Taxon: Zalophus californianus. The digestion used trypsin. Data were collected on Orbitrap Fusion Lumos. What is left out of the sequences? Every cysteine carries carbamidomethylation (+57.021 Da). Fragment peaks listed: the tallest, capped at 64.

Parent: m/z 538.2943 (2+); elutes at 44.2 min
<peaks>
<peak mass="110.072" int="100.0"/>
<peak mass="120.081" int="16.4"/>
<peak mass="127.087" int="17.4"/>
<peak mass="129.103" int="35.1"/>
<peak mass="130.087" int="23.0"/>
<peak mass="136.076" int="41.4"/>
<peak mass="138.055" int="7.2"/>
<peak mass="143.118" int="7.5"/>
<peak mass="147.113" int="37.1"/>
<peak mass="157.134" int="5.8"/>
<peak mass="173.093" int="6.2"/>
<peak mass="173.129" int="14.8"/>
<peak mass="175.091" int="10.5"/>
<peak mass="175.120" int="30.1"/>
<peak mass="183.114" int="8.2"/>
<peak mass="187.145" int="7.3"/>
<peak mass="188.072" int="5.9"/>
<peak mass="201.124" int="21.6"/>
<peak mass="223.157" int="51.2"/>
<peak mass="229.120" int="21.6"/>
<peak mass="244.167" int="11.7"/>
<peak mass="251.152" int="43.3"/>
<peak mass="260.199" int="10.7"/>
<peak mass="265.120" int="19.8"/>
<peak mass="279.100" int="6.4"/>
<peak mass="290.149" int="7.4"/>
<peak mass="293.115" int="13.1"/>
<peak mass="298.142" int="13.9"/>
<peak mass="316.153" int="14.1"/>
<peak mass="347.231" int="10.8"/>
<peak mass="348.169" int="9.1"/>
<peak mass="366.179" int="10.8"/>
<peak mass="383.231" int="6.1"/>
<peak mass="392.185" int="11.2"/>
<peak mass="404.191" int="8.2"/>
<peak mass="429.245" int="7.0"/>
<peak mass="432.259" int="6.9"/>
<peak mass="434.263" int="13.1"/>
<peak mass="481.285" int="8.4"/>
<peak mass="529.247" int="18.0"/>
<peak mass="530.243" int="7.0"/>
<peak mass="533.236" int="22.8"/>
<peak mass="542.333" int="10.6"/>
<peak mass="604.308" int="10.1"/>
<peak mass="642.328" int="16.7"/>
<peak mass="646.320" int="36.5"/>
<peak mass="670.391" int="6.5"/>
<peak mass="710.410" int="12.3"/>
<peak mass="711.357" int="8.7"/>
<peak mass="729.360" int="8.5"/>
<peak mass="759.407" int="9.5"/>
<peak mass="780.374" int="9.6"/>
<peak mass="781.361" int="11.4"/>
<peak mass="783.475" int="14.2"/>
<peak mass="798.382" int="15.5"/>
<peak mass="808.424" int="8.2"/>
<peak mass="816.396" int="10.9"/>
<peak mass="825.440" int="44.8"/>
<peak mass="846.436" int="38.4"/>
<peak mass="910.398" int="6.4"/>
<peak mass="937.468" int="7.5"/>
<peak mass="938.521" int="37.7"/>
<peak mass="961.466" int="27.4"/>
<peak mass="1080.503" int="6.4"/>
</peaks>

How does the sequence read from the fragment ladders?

Precursor m/z 538.2943 at 2+ works out to 1074.574 Da neutral mass.

The y series is read from the C-terminus and starts from water plus a proton (19.018):
y1 147.113: +128.095 = K
y2 260.199: +113.086 = L/I
y3 347.231: +87.032 = S
y4 434.263: +87.032 = S
y6 710.410: +276.147 = possibly L/I + Y (order not shown)
y7 825.440: +115.030 = D
y8 938.521: +113.081 = L/I
What remains between the final y ion and the whole peptide (MH+)? 137.06 = H

b series from the N-terminal end, starting value H+ (1.007):
b2 251.152: +250.145 = possibly H + L/I (order not shown)
b3 366.179: +115.027 = D
b4 529.247: +163.068 = Y
b5 642.328: +113.081 = L/I
b6 729.360: +87.032 = S
b7 816.396: +87.036 = S
Beyond the last b ion, up to the whole peptide (MH+, less water): 241.17 = possibly K + L/I (order not shown)

The matching peptide is HLDYLSSLK; 1074.571 Da is its calculated mass. Note that the steps do not separate L from I.

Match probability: 99%
Marked peaks:
147.113: y1
260.199: y2
347.231: y3
434.263: y4
710.410: y6
825.440: y7
938.521: y8
251.152: b2
366.179: b3
529.247: b4
642.328: b5
729.360: b6
816.396: b7
129.103: y1-H2O
130.087: y1-NH3
348.169: b3-H2O
711.357: b6-H2O
798.382: b7-H2O
223.157: a2
173.129: LS-CO internal
183.114: LS-H2O internal
201.124: LS internal
229.120: LD internal
279.100: DY internal
392.185: LDY internal
110.072: imm(H)
136.076: imm(Y)